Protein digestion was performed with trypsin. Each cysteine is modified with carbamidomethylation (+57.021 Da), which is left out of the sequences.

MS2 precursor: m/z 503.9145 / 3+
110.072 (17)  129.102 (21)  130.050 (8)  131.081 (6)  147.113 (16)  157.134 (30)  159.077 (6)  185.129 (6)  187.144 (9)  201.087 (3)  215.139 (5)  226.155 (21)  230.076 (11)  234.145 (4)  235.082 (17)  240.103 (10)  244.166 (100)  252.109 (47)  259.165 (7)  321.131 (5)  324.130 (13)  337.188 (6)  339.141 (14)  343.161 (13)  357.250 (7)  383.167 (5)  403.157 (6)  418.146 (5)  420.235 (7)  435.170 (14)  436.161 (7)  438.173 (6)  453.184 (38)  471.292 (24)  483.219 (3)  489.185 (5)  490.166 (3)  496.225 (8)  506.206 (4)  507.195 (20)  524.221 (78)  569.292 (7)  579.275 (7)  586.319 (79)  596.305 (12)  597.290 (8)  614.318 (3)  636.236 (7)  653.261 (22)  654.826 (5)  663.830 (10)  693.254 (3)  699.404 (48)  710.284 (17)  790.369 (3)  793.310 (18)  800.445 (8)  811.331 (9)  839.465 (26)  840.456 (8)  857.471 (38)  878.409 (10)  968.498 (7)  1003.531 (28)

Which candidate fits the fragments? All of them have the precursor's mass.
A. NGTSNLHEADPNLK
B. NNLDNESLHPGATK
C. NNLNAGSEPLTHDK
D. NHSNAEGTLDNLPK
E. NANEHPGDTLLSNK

Choice D (NHSNAEGTLDNLPK).

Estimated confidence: 0.99
Interpreted peaks: immonium H (110.072), y1-H2O (129.102), int GT-CO (131.081), y1 (147.113), int GT (159.077), int TL-CO (187.144), int AE (201.087), int TL (215.139), y2-H2O (226.155), int DN (230.076), b2-NH3 (235.082), y2 (244.166), b2 (252.109), b3-H2O (321.131), b3 (339.141), int LDN (343.161), y3 (357.250), y8-H2O(2+) (420.235), b4-H2O (435.170), b4-NH3 (436.161), b4 (453.184), y4 (471.292), a5 (496.225), b5-H2O (506.206), b5-NH3 (507.195), b5 (524.221), y5-NH3 (569.292), y5 (586.319), b6-NH3 (636.236), b6 (653.261), b7-NH3 (693.254), y6 (699.404), b7 (710.284), y7 (800.445), b8 (811.331), y8-H2O (839.465), y8 (857.471), y9-H2O (968.498)